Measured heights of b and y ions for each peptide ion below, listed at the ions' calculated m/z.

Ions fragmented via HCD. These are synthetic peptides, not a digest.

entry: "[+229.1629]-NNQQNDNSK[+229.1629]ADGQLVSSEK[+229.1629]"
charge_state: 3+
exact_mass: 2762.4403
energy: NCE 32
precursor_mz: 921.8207
mz: [844.424, 1076.615, 911.010, 679.382, 943.443, 993.506, 376.276, 936.964, 1043.040, 778.451, 751.392, 786.910, 891.535, 1025.544, 1210.625, 1262.679, 344.213, 505.318, 586.315, 592.350, 714.373, 810.472, 853.988, 968.523, 1086.556, 1089.574, 1191.642, 1194.593, 458.256, 1057.486, 1153.603, 1687.840]
intensity: [100, 46, 43, 29, 29, 25, 21, 21, 21, 18, 11, 11, 11, 11, 11, 11, 7, 7, 7, 7, 7, 7, 7, 7, 7, 7, 7, 7, 4, 4, 4, 4]
ion: ["b11++", "y8", "y13++", "y4", "b6", "b14++", "y1", "b13++", "b15++", "y5", "b9++", "b10++", "y6", "y15++", "y18++", "y10", "b1", "y2", "b3", "y3", "b4", "y11++", "y12++", "y14++", "b16++", "y16++", "y9", "b18++", "b2", "b7", "y17++", "b11"]

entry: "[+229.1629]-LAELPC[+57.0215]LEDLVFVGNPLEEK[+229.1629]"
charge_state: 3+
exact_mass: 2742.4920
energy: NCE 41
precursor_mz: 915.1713
mz: [656.418, 543.334, 913.501, 844.498, 376.276, 1270.655, 505.318, 634.361, 1015.562, 343.254, 414.291, 747.445, 958.541, 1026.586, 1114.631, 1261.699, 422.753, 753.471, 1383.739]
intensity: [100, 53, 33, 30, 21, 21, 19, 19, 18, 10, 9, 7, 6, 4, 4, 4, 3, 3, 3]
ion: ["b4", "b3", "b6", "y5", "y1", "b9", "y2", "y3", "y7", "b1", "b2", "y4", "y6", "b7", "y8", "y9", "y5++", "b5", "b10"]

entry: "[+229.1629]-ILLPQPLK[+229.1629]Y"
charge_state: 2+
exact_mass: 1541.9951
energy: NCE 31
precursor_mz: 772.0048
mz: [974.587, 569.422, 749.476, 456.338, 343.254, 1200.755, 681.468, 1087.671, 794.534, 539.339, 877.534, 487.797, 1004.671, 652.423]
intensity: [100, 68, 43, 42, 23, 19, 17, 17, 15, 7, 4, 2, 2, 1]
ion: ["y6", "b3", "y4", "b2", "b1", "y8", "b8++", "y7", "b5", "y2", "y5", "y6++", "b7", "y3"]

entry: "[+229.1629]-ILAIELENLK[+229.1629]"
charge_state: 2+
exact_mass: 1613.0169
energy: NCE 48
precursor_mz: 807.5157
mz: [343.254, 456.338, 527.375, 376.276, 769.502, 640.460, 489.360, 603.403, 732.445, 845.529, 882.586, 974.572, 1011.629, 1087.656]
intensity: [100, 80, 77, 36, 24, 21, 15, 11, 5, 4, 4, 3, 3, 2]
ion: ["b1", "b2", "b3", "y1", "b5", "b4", "y2", "y3", "y4", "y5", "b6", "y6", "b7", "y7"]

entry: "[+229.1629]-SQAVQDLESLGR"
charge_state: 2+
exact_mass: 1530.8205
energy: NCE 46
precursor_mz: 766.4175
mz: [516.298, 445.261, 674.383, 858.452, 175.119, 432.257, 615.366, 317.202, 232.140, 345.224, 743.425, 561.299, 789.410, 917.469, 971.536, 1016.537, 1087.574, 1100.578, 459.238]
intensity: [100, 71, 61, 61, 55, 49, 49, 47, 18, 12, 12, 8, 7, 5, 4, 4, 4, 2, 1]
ion: ["b3", "b2", "y6", "b6", "y1", "y4", "b4", "b1", "y2", "y3", "b5", "y5", "y7", "y8", "b7", "y9", "y10", "b8", "y8++"]

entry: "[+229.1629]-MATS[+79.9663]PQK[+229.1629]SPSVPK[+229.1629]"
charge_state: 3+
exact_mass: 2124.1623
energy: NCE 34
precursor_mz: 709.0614
mz: [713.445, 473.328, 756.482, 641.835, 361.211, 600.889, 843.514, 432.248, 376.276, 685.351, 533.295, 572.397, 664.919, 826.928, 925.405]
intensity: [100, 34, 18, 11, 9, 9, 8, 6, 4, 4, 3, 3, 3, 1, 1]
ion: ["y9++", "y2", "y5", "b7++", "b1", "y7++", "y6", "b2", "y1", "b8++", "b3", "y3", "y8++", "b11++", "b6"]

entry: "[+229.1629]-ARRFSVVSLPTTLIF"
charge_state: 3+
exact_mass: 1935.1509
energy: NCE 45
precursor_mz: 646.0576
mz: [566.843, 623.385, 166.086, 722.435, 523.327, 671.911, 279.170, 772.959, 424.259, 473.793, 301.207, 1245.763, 457.308, 613.410]
intensity: [100, 95, 41, 27, 23, 20, 15, 14, 9, 9, 8, 7, 5, 5]
ion: ["b8++", "b9++", "y1", "b11++", "b7++", "b10++", "y2", "b12++", "b5++", "b6++", "b1", "b9", "b2", "b3"]

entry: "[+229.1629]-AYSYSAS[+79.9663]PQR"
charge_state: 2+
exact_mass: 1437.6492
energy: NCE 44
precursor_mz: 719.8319
mz: [175.119, 301.207, 400.230, 551.303, 464.271, 714.366, 801.398, 872.435, 303.178, 1264.545]
intensity: [100, 61, 58, 53, 36, 33, 32, 7, 5, 3]
ion: ["y1", "b1", "y3", "b3", "b2", "b4", "b5", "b6", "y2", "b9"]

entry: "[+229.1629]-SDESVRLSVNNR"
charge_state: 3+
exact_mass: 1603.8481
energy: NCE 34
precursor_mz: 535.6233
mz: [587.320, 432.229, 522.799, 589.305, 561.272, 702.389, 715.875, 175.119, 452.240, 648.304, 658.854, 552.298, 601.833, 403.205, 502.273, 508.782, 747.372]
intensity: [100, 52, 52, 33, 29, 29, 29, 24, 24, 24, 24, 19, 19, 10, 10, 5, 5]
ion: ["y10++", "b2", "y9++", "y5", "b3", "y6", "b11++", "y1", "b6++", "b4", "b10++", "b8++", "b9++", "y3", "y4", "b7++", "b5"]

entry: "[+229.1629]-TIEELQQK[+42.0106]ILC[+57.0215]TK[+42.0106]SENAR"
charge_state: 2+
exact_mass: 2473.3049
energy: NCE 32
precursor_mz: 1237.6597
mz: [702.387, 444.302, 573.345, 815.471, 943.530, 1120.542, 1007.457, 331.218, 1241.694, 1071.588, 360.199, 576.274, 1233.626, 1354.778, 175.119, 847.427, 1403.731, 1467.862, 746.379, 1531.790, 1659.848, 246.156, 489.242]
intensity: [100, 70, 68, 66, 60, 57, 56, 55, 45, 40, 35, 33, 33, 32, 29, 29, 28, 22, 21, 19, 12, 11, 8]
ion: ["b4", "b2", "b3", "b5", "b6", "y9", "y8", "b1", "b8", "b7", "y3", "y5", "y10", "b9", "y1", "y7", "y11", "b10", "y6", "y12", "y13", "y2", "y4"]

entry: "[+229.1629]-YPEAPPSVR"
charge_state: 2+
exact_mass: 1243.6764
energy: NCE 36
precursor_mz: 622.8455
mz: [852.457, 393.234, 690.366, 626.362, 175.119, 619.329, 555.325, 971.504, 1070.572, 755.405, 274.187, 426.732, 458.272, 490.286, 787.419]
intensity: [100, 59, 39, 38, 24, 23, 17, 6, 6, 5, 3, 3, 3, 1, 1]
ion: ["y8", "b1", "b4", "y6", "y1", "b3", "y5", "b7", "b8", "y7", "y2", "y8++", "y4", "b2", "b5"]

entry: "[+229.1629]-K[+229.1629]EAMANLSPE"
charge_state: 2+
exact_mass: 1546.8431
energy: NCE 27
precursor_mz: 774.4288
mz: [652.376, 245.113, 608.860, 552.318, 1303.744, 332.145, 1216.712, 1103.628, 495.296, 918.548, 989.585, 587.428, 700.902, 716.471, 787.508]
intensity: [100, 47, 41, 27, 18, 9, 7, 5, 4, 2, 2, 1, 1, 1, 1]
ion: ["b8++", "y2", "b7++", "b6++", "b8", "y3", "b7", "b6", "b5++", "b4", "b5", "b1", "b9++", "b2", "b3"]

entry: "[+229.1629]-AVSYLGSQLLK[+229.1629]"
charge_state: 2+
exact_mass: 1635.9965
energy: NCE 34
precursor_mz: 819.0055
mz: [376.276, 301.207, 400.276, 487.308, 489.360, 650.371, 874.556, 763.455, 602.444, 987.640, 1237.735, 1148.651, 820.477, 1035.567, 817.534, 730.502, 1150.703, 1261.735, 907.509, 1336.804]
intensity: [100, 84, 75, 44, 41, 39, 38, 33, 21, 17, 17, 13, 12, 12, 11, 9, 8, 8, 7, 7]
ion: ["y1", "b1", "b2", "b3", "y2", "b4", "y6", "b5", "y3", "y7", "y9", "b9", "b6", "b8", "y5", "y4", "y8", "b10", "b7", "y10"]

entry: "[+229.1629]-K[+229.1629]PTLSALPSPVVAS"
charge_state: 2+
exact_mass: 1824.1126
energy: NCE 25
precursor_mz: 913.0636
mz: [825.024, 775.490, 860.542, 1169.766, 585.387, 677.429, 656.361, 472.277, 1353.851, 587.428, 1056.682, 633.913, 769.445, 898.613, 276.155, 725.955, 985.645, 1238.699]
intensity: [100, 76, 63, 45, 41, 39, 38, 24, 9, 8, 7, 5, 4, 3, 2, 2, 2, 1]
ion: ["b12++", "b11++", "b13++", "b7", "b7++", "b9++", "y7", "y5", "b9", "b1", "b6", "b8++", "y8", "b4", "y3", "b10++", "b5", "y13"]